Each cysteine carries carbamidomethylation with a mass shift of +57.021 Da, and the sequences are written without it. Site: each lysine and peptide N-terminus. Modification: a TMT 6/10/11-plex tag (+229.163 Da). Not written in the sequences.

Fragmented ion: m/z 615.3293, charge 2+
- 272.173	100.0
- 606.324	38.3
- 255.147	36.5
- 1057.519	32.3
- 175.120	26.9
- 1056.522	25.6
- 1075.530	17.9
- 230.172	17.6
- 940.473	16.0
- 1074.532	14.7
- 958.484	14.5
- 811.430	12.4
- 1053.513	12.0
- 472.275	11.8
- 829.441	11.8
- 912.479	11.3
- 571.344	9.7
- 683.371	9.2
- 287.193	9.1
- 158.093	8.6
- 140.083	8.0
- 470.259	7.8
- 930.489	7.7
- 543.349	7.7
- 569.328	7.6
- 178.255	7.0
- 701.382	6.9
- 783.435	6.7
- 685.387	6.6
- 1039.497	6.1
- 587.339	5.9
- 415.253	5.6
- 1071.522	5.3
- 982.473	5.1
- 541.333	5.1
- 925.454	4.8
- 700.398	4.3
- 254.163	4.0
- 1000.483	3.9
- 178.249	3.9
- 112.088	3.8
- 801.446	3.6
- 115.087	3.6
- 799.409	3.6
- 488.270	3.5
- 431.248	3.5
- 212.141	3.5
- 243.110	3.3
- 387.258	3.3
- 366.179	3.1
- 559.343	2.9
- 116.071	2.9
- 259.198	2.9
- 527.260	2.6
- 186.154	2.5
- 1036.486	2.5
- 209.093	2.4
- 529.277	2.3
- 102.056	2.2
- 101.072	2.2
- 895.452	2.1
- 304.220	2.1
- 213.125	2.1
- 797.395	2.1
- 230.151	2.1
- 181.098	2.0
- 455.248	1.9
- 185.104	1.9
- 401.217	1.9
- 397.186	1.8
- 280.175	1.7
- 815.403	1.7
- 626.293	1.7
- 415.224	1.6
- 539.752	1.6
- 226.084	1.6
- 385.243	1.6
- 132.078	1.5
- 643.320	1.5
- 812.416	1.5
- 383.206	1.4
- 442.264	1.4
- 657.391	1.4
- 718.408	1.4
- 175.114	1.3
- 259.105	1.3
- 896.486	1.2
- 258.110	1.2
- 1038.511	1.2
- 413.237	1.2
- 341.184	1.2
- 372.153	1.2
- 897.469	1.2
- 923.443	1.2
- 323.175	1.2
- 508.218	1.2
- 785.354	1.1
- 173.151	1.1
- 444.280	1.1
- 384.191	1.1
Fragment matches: none
ID: unassigned
Neutral mass: 1228.644 Da

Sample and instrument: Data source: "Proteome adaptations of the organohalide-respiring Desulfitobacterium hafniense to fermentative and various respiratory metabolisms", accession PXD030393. The material is from Desulfitobacterium hafniense DCB-2. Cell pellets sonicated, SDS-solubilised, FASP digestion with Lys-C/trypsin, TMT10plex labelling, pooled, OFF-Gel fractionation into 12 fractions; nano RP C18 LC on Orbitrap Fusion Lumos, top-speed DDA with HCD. Sample details: strain: DCB-2; material: cells; extract: OFF-Gel peptide fraction; fraction: 07. The digest was prepared with trypsin. Fragmentation by HCD; spectra measured on Orbitrap Fusion Lumos.